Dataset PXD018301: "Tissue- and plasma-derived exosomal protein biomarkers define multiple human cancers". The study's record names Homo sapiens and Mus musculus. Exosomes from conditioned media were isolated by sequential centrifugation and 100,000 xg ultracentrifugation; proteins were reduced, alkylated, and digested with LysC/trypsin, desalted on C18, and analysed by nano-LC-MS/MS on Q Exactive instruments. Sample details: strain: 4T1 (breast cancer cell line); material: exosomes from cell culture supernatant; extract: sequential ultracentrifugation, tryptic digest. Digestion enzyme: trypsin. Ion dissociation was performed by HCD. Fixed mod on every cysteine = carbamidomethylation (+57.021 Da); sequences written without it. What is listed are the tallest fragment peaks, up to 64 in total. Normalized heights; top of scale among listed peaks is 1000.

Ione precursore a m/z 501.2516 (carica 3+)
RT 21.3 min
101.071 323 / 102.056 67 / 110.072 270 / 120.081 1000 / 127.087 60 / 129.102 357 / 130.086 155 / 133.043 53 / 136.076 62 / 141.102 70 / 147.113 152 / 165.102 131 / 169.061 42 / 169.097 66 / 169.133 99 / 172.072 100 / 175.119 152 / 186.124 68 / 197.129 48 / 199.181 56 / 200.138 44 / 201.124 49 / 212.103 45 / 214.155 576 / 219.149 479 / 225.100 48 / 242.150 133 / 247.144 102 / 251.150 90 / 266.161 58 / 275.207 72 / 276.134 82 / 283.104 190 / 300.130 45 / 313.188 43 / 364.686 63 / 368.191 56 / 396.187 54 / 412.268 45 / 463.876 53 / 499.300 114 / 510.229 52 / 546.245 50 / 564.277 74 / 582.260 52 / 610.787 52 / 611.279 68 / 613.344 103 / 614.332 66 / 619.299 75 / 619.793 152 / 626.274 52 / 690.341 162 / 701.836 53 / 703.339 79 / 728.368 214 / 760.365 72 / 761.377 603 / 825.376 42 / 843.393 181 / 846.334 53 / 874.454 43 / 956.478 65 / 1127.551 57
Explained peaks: {"y1": 147.11, "y2": 275.21, "y3": 412.27, "y4": 499.30, "y5": 613.34, "y6": 728.37, "y6++": 364.69, "y7": 843.39, "y8": 956.48, "y10": 1127.55, "y10++": 564.28, "y12++": 701.84, "b2": 247.14, "y1-H2O": 129.10, "y1-NH3": 130.09, "y7-H2O": 825.38, "y11-H2O++": 619.30, "y11-NH3++": 619.79, "a2": 219.15, "internal-GN": 172.07, "internal-SH": 225.10, "internal-HK": 266.16, "internal-FQ": 276.13, "internal-QGN": 300.13, "Q immonium": 101.07, "H immonium": 110.07, "F immonium": 120.08}
Top candidate: VFQGNLDN(+0.98)NSHKK, probability 70%; or VFQGNLDNN(+0.98)SHKK, probability 25%
The peaks do not settle the modification site.
Measured neutral mass: 1500.733 Da